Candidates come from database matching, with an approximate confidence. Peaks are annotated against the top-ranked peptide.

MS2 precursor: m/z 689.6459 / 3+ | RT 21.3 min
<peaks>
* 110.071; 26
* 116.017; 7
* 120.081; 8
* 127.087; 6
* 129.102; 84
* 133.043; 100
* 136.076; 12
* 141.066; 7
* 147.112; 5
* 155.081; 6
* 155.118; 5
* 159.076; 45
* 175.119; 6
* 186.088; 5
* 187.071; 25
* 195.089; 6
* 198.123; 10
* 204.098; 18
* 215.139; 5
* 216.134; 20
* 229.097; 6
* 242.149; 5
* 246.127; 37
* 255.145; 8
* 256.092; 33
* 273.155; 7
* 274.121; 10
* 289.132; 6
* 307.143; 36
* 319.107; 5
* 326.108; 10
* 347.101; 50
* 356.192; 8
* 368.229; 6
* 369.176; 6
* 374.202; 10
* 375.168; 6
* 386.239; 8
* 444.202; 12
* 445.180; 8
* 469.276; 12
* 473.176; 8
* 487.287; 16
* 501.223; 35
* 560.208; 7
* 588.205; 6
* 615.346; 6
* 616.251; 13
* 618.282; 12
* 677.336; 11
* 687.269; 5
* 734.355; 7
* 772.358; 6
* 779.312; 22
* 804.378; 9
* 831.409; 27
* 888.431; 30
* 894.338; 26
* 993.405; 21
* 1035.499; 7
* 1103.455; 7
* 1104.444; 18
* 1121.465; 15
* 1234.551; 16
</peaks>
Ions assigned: 147.112 -> y1+ +K; 307.143 -> y2+ +C(cam); 444.202 -> y3+ +H; 501.223 -> y4+ +G; 616.251 -> y5+ +D; 779.312 -> y6+ +Y; 894.338 -> y7+ +D; 993.405 -> y8+ +V; 1121.465 -> y9+ +Q; 1234.551 -> y10+ +I; 804.378 -> y14++; 187.071 -> b2+ +DA; 347.101 -> b3+ +C(cam); 129.102 -> y1-H2O+; 289.132 -> y2-H2O+; 1103.455 -> y9-H2O+; 1104.444 -> y9-NH3+; 687.269 -> b7-H2O+; 159.076 -> a2+; 319.107 -> a3+; 255.145 -> internal GSK-H2O; 273.155 -> internal GSK; 374.202 -> internal TGSK; 375.168 -> internal C(cam)LT; 386.239 -> internal GSKI; 473.176 -> internal YDGH; 110.071 -> H immonium; 133.043 -> C(cam) immonium; 136.076 -> Y immonium
Candidate peptides:
1. DAC(cam)LTGSKIQVDYDGHC(cam)K	very high
Elemental formula: C85H135N25O31S2 | Calculated monoisotopic mass: 2065.9197 Da | Matched intensity: 62% | Cleavages seen: 13 of 17 | Protein: Follistatin-related protein 1 (FSTL1, Q12841) | Protein's organism: Homo sapiens | Observed mass: 2065.916 Da | Residues the ladder does not order: D1-A2, T5-K8

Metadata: Sample organism: Homo sapiens. Proteins were cut into peptides with trypsin. Peptide fragmentation: HCD.